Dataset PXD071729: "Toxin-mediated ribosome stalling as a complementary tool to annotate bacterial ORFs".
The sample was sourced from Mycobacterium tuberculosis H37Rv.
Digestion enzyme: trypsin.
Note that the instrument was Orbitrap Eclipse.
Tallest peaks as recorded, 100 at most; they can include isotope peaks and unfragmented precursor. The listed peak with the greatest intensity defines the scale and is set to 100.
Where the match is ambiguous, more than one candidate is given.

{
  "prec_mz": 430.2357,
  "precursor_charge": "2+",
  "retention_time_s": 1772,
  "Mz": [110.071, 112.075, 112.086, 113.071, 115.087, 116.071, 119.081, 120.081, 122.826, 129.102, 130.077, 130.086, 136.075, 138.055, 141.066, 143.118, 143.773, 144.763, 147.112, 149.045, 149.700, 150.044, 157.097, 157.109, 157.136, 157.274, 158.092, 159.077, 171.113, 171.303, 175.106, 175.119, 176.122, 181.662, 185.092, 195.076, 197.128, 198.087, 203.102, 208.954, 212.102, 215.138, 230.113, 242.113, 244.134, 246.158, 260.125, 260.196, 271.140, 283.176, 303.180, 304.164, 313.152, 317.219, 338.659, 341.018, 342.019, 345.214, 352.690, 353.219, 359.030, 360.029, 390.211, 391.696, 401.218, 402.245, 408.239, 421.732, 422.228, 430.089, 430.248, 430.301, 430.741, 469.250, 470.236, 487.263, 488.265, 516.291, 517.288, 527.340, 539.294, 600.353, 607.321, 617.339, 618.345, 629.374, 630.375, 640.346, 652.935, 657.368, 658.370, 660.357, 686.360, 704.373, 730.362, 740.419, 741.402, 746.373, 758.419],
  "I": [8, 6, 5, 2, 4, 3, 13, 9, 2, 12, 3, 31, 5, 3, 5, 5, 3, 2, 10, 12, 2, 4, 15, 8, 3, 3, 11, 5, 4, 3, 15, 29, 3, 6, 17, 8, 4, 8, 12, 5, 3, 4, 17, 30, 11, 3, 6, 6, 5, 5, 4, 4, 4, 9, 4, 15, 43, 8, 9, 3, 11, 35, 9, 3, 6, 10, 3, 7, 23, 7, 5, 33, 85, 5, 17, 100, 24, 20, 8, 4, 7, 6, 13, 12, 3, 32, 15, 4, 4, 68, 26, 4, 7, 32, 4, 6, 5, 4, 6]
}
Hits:
1. TTGLPSQR	0.99
Elemental formula: C35H62N12O13; Calculated mass: 858.4559 Da; Precursor mass error: +1.1 ppm; Bond coverage: 7 of 7; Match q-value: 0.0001; Stretches of unproven order: none
What each peak is: 112.086 imm R-NH3; 157.109 y1-H2O; 158.092 y1-NH3; 175.106 a2; 175.119 y1; 176.122 y1 isotope; 185.092 b2-H2O; 203.102 b2; 242.113 b3-H2O; 244.134 y4++; 260.125 b3; 303.180 y2; 313.152 internal-PSQ; 390.211 y3; 469.250 y4-H2O; 470.236 y4-NH3; 487.263 y4; 488.265 y4 isotope; 539.294 b6-H2O; 600.353 y5; 640.346 y6-NH3; 657.368 y6; 658.370 y6 isotope; 740.419 y7-H2O; 741.402 y7-NH3; 758.419 y7